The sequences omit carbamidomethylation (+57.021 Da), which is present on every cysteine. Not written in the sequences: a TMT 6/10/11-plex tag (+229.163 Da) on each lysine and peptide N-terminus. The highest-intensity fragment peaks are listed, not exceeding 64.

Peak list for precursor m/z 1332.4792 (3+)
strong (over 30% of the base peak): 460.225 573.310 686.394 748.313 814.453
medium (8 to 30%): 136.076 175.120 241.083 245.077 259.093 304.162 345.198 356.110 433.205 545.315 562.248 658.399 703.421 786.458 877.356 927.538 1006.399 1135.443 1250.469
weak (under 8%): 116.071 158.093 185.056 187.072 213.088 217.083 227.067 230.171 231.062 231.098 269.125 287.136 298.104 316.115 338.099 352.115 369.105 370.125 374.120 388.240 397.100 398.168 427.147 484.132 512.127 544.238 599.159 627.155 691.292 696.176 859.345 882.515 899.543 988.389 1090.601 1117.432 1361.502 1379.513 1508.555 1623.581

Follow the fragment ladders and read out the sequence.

The precursor is at m/z 1332.4792, its charge is 3+, and its neutral mass is 3994.416 Da.

Here is the y series, read from the C-terminus and starting from water plus a proton (19.018):
y1 175.120: +156.102 = R
y2 304.162: +129.042 = E
y3 433.205: +129.043 = E
y4 562.248: +129.043 = E
y5 691.292: +129.044 = E
y6 748.313: +57.021 = G
y7 877.356: +129.043 = E
y8 1006.399: +129.043 = E
y9 1135.443: +129.044 = E
y10 1250.469: +115.026 = D
y11 1379.513: +129.044 = E
y12 1508.555: +129.042 = E
y13 1623.581: +115.026 = D
From the final y ion to the full peptide (MH+): 2371.84 = an unresolved gap

b series, read from the N-terminus, starting from a proton (1.007):
b1 345.198: +344.191 = D with the terminal +229.16
b2 460.225: +115.027 = D
b3 573.310: +113.085 = L/I
b4 686.394: +113.084 = L/I
b5 814.453: +128.059 = Q
b6 927.538: +113.085 = L/I
b7 1090.601: +163.063 = Y

From b 1090.601, y 1623.581 and the neutral mass: 1282.25 = an unresolved gap

Sequence with mass gaps: DDLLQLY<gap 1282.25>DEEDEEEGEEEER. L = Leu or Ile.

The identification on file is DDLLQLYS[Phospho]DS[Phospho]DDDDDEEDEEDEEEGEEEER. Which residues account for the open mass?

1282.25 = S[Phospho]DS[Phospho]DDDDDEE (calculated 1282.244)
Peptide mass: 3994.405 Da (calculated).

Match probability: 0.95
Fragment annotation: b2 at 460.225 | b5 at 814.453 | b3 at 573.310 | b4 at 686.394 | y6 at 748.313 | y1 at 175.120 | y2 at 304.162 | b6 at 927.538 | y7 at 877.356 | a5 at 786.458 | y4 at 562.248 | int(EE-H2O) at 241.083 | a4 at 658.399 | y8 at 1006.399 | y9 at 1135.443 | y3 at 433.205 | y10 at 1250.469 | int(DE) at 245.077 | int(EE) at 259.093 | b1 at 345.198 | int(DEE-H2O) at 356.110 | a3 at 545.315 | imm Y at 136.076 | y9-H2O at 1117.432 | y7-H2O at 859.345 | a6 at 899.543 | int(EG) at 187.072 | int(DEE) at 374.120 | y1-NH3 at 158.093 | int(DE-CO) at 217.083 | cleaved tag at 230.171 | y8-H2O at 988.389 | y11 at 1379.513 | int(EEG) at 316.115 | int(DE-H2O) at 227.067 | y5 at 691.292 | int(DD) at 231.062 | y4-H2O at 544.238 | int(EEG-H2O) at 298.104 | b7 at 1090.601 | y2-NH3 at 287.136 | y13 at 1623.581 | int(EE-CO) at 231.098 | y11-H2O at 1361.502 | y12 at 1508.555